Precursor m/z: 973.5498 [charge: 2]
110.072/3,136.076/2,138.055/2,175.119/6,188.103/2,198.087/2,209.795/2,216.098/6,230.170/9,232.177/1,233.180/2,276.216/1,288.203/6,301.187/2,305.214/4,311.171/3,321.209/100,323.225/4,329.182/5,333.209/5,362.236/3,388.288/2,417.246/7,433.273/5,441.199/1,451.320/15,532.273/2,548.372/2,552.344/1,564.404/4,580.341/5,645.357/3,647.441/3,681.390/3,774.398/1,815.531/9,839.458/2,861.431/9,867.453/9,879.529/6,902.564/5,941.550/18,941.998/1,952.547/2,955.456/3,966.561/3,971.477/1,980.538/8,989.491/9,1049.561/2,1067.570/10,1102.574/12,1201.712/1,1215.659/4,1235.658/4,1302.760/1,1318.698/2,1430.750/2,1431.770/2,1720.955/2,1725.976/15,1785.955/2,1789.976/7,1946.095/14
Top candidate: (+304.21)-GAFTGEISPAM(+15.99)IK(+304.21)
P(correct): 99%
Molecular formula: C75[13C]14H146N16[15N]4O25S | Calculated monoisotopic mass: 1945.0840 Da | Precursor mass error: +0.5 ppm | Explained intensity: 36% | Backbone bonds with an ion: 10 of 12 | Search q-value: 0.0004 | Protein match: Triosephosphate isomerase (TPI1, A0A9F2KUS9) | Species: Python bivittatus | Observed mass: 1945.085 Da
Explained peaks:
* 305.214 = cleaved tag
* 362.236 = b1
* 433.273 = b2
* 451.320 = y1
* 552.344 = a3
* 564.404 = y2
* 580.341 = b3
* 647.441 = y3-CH4SO
* 681.390 = b4
* 815.531 = y5-CH4SO
* 839.458 = a6
* 867.453 = b6
* 879.529 = y5
* 902.564 = y6-CH4SO
* 941.550 = parent-CH4SO 2+
* 952.547 = a7
* 966.561 = y6
* 980.538 = b7
* 1049.561 = b8-H2O
* 1067.570 = b8
* 1201.712 = y9-CH4SO
* 1235.658 = b10
* 1302.760 = y10-CH4SO
* 1318.698 = b11-CH4SO
* 1946.095 = parent

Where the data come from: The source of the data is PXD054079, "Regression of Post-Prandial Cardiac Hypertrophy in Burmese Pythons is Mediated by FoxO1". The analysed material came from Python bivittatus. Conditions of this sample: material: heart ventricle tissue; mixed: pooled feeding timepoints (TMT multiplex). Digestion protease: trypsin. Analysis was carried out on Q Exactive HF-X. The peak lists were processed by MaxQuant, which moves fragments of known charge to their 1+ m/z.